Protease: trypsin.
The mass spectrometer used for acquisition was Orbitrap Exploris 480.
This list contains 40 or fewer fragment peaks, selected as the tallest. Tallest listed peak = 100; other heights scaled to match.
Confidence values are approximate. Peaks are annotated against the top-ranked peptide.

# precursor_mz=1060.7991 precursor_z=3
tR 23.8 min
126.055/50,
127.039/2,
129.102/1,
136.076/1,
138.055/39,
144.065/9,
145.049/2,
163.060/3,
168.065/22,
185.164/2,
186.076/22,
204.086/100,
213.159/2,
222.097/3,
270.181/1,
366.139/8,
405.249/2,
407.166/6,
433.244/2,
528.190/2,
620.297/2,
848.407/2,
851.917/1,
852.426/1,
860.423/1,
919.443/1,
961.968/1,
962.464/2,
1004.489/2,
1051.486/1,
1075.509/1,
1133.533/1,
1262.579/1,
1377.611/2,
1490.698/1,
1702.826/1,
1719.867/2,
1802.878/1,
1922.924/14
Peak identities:
- 213.159: b2
- 270.181: b3
- 433.244: b4
- 919.443: b8
- 185.164: a2
- 405.249: a4
- 138.055: ox HexNAc fragment
- 144.065: ox HexNAc fragment
- 168.065: ox HexNAc-2H2O
- 186.076: ox HexNAc-H2O
- 204.086: ox HexNAc
- 366.139: ox HexHexNAc
- 528.190: ox Hex2HexNAc
- 860.423: Y0^2
- 961.968: Y1^2
- 1719.867: Y0
- 1922.924: Y1
- 136.076: Y immonium
- 962.464: Y1^2 iso1
Candidates, best first:
  IVGYLDEEGVLDQN[+1460.5288]R (confidence 90%)
PTMs: an N-glycan of composition HexNAc4Hex4 on N14
Calculated mass: 3179.3763 Da
Intensity explained: 73%
Bond coverage: 4 of 14
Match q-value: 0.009